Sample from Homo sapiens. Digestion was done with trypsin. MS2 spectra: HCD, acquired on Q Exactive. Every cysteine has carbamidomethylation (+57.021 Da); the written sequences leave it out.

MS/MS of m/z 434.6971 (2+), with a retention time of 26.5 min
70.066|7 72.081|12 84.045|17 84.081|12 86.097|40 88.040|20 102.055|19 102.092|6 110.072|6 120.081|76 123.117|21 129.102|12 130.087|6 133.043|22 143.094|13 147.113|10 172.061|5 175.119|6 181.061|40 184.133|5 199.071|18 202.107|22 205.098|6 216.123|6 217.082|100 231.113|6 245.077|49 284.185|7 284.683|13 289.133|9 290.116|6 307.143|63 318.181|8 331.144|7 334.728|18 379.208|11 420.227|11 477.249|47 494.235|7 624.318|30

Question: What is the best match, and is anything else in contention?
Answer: DEFGLCK (confidence 99%)

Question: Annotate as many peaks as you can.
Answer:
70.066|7 [unknown] 72.081|12 [unknown] 84.045|17 [Imm-E-H2O] 84.081|12 [Imm-K-NH3] 86.097|40 [Imm-L/I] 88.040|20 [a_1+] 102.055|19 [Imm-E] 102.092|6 [unknown] 110.072|6 [unknown] 120.081|76 [Imm-F] 123.117|21 [unknown] 129.102|12 [y_1-H2O+] 130.087|6 [y_1-NH3+] 133.043|22 [Imm-C(cam)] 143.094|13 [unknown] 147.113|10 [y_1+] 172.061|5 [unknown] 175.119|6 [unknown] 181.061|40 [unknown] 184.133|5 [unknown] 199.071|18 [unknown] 202.107|22 [unknown] 205.098|6 [int FG] 216.123|6 [unknown] 217.082|100 [a_2+] 231.113|6 [unknown] 245.077|49 [b_2+] 284.185|7 [unknown] 284.683|13 [unknown] 289.133|9 [y_2-H2O+] 290.116|6 [y_2-NH3+] 307.143|63 [y_2+] 318.181|8 [int FGL] 331.144|7 [int GLC] 334.728|18 [unknown] 379.208|11 [unknown] 420.227|11 [y_3+] 477.249|47 [y_4+] 494.235|7 [unknown] 624.318|30 [y_5+]